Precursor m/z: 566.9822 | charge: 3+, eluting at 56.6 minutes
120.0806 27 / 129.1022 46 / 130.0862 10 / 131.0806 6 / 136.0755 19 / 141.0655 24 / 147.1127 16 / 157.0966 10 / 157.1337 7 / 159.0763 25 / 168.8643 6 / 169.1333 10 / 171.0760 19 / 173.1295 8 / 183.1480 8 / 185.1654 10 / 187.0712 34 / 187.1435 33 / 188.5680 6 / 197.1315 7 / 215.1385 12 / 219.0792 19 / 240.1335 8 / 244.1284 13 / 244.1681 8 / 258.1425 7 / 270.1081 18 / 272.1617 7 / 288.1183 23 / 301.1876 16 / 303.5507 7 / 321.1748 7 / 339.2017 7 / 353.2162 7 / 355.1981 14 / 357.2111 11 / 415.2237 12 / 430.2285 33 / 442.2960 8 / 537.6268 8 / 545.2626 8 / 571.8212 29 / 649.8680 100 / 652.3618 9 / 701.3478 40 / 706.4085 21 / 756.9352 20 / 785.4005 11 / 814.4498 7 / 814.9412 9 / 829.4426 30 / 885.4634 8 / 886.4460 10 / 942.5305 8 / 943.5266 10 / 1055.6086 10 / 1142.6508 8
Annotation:
129.1022	y1-H2O
130.0862	y1-NH3
147.1127	y1
157.0966	int(GV)
159.0763	a2
187.0712	b2
187.1435	int(TI-CO)
215.1385	int(TI)
244.1284	int(GVS)
244.1681	y2
270.1081	b3-H2O
272.1617	int(TIG)
288.1183	b3
301.1876	y3
357.2111	int(IGVS)
415.2237	y8^2
430.2285	y4
545.2626	y5
571.8212	y11^2
649.8680	y13^2
701.3478	y7
706.4085	y14^2
756.9352	y15^2
814.4498	y16^2
829.4426	y8
942.5305	y9
1055.6086	b11
1142.6508	y11
Likeliest peptide: ADTIGVSLIKGVDEGPK
Confidence in the match: 99%
Mods: none
Molecular formula: C74H127N19O26
Theoretical neutral mass: 1697.9200 Da
From protein: Glycerol-3-phosphate dehydrogenase [NAD(+)], cytoplasmic (GPD1, Q5EA88)
Species: Bos taurus
Observed mass: 1697.925 Da
Stretches of unproven order: G5-V6, S7-L8

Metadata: The specimen is from Bos taurus. The sample: strain: German Holstein; material: kidney cortex and medulla; medium: total mixed ration, 15% crude protein. Proteolysis was carried out with trypsin. Tandem mass spectra were obtained on Q Exactive HF.